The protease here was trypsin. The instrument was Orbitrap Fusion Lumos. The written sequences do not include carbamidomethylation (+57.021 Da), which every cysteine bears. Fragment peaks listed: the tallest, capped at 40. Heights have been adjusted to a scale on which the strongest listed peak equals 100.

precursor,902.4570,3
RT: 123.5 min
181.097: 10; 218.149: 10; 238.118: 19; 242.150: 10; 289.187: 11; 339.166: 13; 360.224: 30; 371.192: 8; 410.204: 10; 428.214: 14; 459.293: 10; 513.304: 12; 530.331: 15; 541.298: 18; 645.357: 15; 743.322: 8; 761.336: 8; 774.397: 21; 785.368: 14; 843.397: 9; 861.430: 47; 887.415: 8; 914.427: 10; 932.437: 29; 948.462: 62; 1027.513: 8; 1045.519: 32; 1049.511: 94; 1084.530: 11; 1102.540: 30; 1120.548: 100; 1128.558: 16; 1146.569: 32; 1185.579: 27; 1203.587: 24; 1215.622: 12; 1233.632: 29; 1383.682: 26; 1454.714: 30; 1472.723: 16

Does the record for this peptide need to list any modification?
No modifications to list.

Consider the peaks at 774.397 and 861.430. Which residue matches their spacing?
Delta = 87.033; match: serine (S) (residue mass 87.032).

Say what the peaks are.
| m/z | ion |
|---|---|
| 218.149 | y2 |
| 242.150 | b3 |
| 289.187 | y3 |
| 360.224 | y4 |
| 371.192 | b4 |
| 410.204 | b5-H2O |
| 428.214 | b5 |
| 459.293 | y5 |
| 513.304 | y6-NH3 |
| 530.331 | y6 |
| 541.298 | b6 |
| 645.357 | y7 |
| 774.397 | y8 |
| 785.368 | b8 |
| 861.430 | y9 |
| 914.427 | b9-H2O |
| 932.437 | b9 |
| 948.462 | y10 |
| 1027.513 | b10-H2O |
| 1045.519 | b10 |
| 1049.511 | y11 |
| 1102.540 | y12-H2O |
| 1120.548 | y12 |
| 1128.558 | b11-H2O |
| 1146.569 | b11 |
| 1185.579 | b12-H2O |
| 1203.587 | b12 |
| 1215.622 | y13-H2O |
| 1233.632 | y13 |
| 1383.682 | b14-H2O |
| 1454.714 | b15-H2O |
| 1472.723 | b15 |

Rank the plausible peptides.
AGIEGLDEFLTGPTAIATSSEDAVAAAK [99%]

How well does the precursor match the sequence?
Compared with the calculated m/z (902.4554), the error amounts to +1.8 ppm.

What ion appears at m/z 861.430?
The annotation at m/z 861.430 is y9, which stands for the last 9 residues (SEDAVAAAK), charge 1+.

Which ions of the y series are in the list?
y2, y3, y4, y5, y6, y7, y8, y9, y10, y11, y12 and y13.